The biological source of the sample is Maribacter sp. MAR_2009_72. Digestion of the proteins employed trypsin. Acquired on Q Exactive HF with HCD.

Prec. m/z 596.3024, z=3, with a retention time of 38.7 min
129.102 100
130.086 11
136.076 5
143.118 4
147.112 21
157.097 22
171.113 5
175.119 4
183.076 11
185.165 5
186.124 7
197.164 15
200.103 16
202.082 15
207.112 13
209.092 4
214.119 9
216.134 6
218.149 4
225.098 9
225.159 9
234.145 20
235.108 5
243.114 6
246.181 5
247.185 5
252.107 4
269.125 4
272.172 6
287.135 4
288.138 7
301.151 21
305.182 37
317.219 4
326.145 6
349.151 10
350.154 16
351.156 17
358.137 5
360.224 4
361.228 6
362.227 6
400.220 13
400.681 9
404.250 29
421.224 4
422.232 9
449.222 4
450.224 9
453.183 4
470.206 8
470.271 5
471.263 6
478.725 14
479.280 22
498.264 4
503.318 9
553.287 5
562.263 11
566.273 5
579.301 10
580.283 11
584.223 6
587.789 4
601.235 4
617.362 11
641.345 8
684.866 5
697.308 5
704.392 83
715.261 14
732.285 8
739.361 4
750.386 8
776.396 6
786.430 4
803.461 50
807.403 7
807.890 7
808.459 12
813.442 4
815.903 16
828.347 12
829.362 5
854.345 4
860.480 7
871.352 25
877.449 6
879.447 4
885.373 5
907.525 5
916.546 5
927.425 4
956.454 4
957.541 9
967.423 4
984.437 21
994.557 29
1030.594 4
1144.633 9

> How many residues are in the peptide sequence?
The peptide has 17 residues.

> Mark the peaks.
{"147.112": "y(1) +K", "234.145": "y(2) +S", "305.182": "y(3) +A", "404.250": "y(4) +V", "503.318": "y(5) +V", "617.362": "y(6) +N", "704.392": "y(7) +S", "803.461": "y(8) +V", "916.546": "y(9) +L", "1030.594": "y(10) +N", "1144.633": "y(11) +N", "641.345": "y(12)++ +H", "684.866": "y(13)++ +S", "750.386": "y(14)++ +M", "815.903": "y(15)++ +M", "157.097": "b(2) +GV", "288.138": "b(3) +M", "871.352": "b(8)", "984.437": "b(9) +L", "130.086": "y(1)-NH3", "216.134": "y(2)-H2O", "786.430": "y(8)-NH3", "129.102": "a(2)", "143.118": "VA-CO internal", "171.113": "VA internal", "186.124": "NV-CO internal", "202.082": "SN internal", "214.119": "NV internal", "225.098": "SH internal", "252.107": "HN internal", "301.151": "VSN internal", "400.220": "VSNV internal", "453.183": "SHNN internal"}

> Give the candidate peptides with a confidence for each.
- GVMMSHNNLVSNVVASK [confident]

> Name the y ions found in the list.
y1, y2, y3, y4, y5, y6, y7, y8, y9, y10, y11, y12, y13, y14 and y15.

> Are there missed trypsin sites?
No missed sites.

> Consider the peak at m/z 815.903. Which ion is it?
m/z 815.903 is identified as y(15)++, representing the last 15 residues (MMSHNNLVSNVVASK), charge 2+.

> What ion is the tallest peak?
Identity of m/z 129.102: a(2) - the first 2 residues (GV), charge 1+, minus CO.